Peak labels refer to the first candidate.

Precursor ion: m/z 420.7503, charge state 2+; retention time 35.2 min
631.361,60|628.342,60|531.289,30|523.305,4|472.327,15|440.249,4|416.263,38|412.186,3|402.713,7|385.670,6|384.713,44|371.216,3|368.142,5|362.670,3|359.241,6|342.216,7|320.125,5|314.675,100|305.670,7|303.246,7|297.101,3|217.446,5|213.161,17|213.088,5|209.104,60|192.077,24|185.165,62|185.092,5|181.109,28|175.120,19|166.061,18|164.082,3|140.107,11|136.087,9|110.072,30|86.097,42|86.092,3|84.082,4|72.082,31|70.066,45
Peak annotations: 175.120 -> y1 +R | 359.241 -> y2 +K(prop) | 416.263 -> y3 +G | 531.289 -> y4 +D | 628.342 -> y5 +P | 314.675 -> y5++ | 371.216 -> y6++ +L | 213.161 -> b2 +VL | 342.216 -> y2-NH3 | 305.670 -> y5-H2O++ | 185.165 -> a2 | 185.092 -> internal PD-CO | 213.088 -> internal PD | 70.066 -> immonium P | 72.082 -> immonium V | 86.097 -> immonium L/I
Peptide: VLPDGK(prop)R
Est. probability: 90%
Calculated mass: 839.4865 Da; Error: -0.5 ppm; Share of listed intensity explained: 57%; Protein: Angio-associated migratory cell protein (AAMP, Q13685); Measured neutral mass: 839.486 Da; Order not fixed by the main ion series: none

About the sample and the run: Sampled organism(s): Homo sapiens. Sample conditions: strain: U2OS; material: cells (histone gel bands from total extract). Peptides were produced with trypsin as the protease. Recorded with HCD fragmentation (instrument: Q Exactive HF).